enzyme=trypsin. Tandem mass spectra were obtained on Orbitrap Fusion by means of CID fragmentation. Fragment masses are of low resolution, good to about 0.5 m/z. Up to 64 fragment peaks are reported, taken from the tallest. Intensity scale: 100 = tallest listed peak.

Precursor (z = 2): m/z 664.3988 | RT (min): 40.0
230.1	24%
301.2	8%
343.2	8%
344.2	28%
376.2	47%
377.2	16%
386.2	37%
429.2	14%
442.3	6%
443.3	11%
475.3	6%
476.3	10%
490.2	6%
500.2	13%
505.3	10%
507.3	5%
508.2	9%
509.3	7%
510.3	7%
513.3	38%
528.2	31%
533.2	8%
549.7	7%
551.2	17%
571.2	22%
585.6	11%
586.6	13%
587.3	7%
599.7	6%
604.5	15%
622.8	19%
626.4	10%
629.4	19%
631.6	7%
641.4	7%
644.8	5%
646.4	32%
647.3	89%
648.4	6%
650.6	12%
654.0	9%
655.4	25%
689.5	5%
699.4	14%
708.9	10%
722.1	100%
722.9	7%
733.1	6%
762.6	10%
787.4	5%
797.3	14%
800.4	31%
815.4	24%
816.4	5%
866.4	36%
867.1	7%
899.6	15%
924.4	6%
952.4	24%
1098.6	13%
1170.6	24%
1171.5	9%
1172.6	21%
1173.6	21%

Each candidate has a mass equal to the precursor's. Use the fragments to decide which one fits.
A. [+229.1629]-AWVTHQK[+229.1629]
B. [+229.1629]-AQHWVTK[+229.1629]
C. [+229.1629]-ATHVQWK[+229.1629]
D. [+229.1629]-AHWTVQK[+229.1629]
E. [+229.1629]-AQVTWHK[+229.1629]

E; [+229.1629]-AQVTWHK[+229.1629]. Looking at matched b and y ions, we get 5 for A, 7 for B, 3 for C, 3 for D and 11 for E.

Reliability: 99%
What each peak is: 376.2 (y1); 513.3 (y2); 699.4 (y3); 800.4 (y4); 899.6 (y5); 301.2 (b1); 429.2 (b2); 528.2 (b3); 629.4 (b4); 815.4 (b5); 952.4 (b6); 797.3 (b5-H2O); 500.2 (a3); 787.4 (a5); 924.4 (a6); 655.4 (p-H2O++); 377.2 (y1 isotope); 816.4 (b5 isotope)